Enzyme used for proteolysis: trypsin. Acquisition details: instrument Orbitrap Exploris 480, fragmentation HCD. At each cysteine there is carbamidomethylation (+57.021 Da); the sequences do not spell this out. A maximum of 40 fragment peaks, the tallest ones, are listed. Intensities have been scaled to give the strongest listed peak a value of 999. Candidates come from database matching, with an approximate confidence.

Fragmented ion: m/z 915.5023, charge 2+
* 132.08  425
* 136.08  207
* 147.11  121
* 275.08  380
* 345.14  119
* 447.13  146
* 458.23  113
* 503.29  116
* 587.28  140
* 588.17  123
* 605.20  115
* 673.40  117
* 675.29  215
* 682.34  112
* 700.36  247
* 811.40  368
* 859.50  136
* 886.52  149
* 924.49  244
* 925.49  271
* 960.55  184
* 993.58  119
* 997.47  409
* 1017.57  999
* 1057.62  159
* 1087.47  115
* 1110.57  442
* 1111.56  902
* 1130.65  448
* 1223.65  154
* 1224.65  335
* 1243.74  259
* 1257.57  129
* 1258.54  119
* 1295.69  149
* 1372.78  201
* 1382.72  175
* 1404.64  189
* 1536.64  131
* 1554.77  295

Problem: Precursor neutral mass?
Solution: 1828.990 Da; that is (m/z − 1.00728) times 2.

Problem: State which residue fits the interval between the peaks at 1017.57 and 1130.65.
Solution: Observed difference: 113.08. Matching residue: leucine or isoleucine (L/I). Residue mass: 113.08.

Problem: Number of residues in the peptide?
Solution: 18 residues long.

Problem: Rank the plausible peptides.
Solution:
1) TGDALELIGTSVAVSQLR (very strong)

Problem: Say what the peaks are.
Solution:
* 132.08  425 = ?
* 136.08  207 = ?
* 147.11  121 = ?
* 275.08  380 = ?
* 345.14  119 = b_4
* 447.13  146 = ?
* 458.23  113 = b_5
* 503.29  116 = y_4
* 587.28  140 = ?
* 588.17  123 = ?
* 605.20  115 = ?
* 673.40  117 = y_6
* 675.29  215 = ?
* 682.34  112 = b_7-H2O
* 700.36  247 = b_7
* 811.40  368 = ?
* 859.50  136 = y_8
* 886.52  149 = ?
* 924.49  244 = ?
* 925.49  271 = ?
* 960.55  184 = y_9
* 993.58  119 = ?
* 997.47  409 = ?
* 1017.57  999 = y_10
* 1057.62  159 = ?
* 1087.47  115 = ?
* 1110.57  442 = ?
* 1111.56  902 = ?
* 1130.65  448 = y_11
* 1223.65  154 = ?
* 1224.65  335 = ?
* 1243.74  259 = y_12
* 1257.57  129 = ?
* 1258.54  119 = ?
* 1295.69  149 = ?
* 1372.78  201 = y_13
* 1382.72  175 = ?
* 1404.64  189 = ?
* 1536.64  131 = ?
* 1554.77  295 = ?
Probable second peptide in the scan: NCGDSAIWLGEMAYLK, 2+, precursor 914.42. Ions: 147.11 y_1, 275.08 b_2, 447.13 b_4, 605.20 b_6, 811.40 y_7, 924.49 y_8, 1110.57 y_9, 1223.65 y_10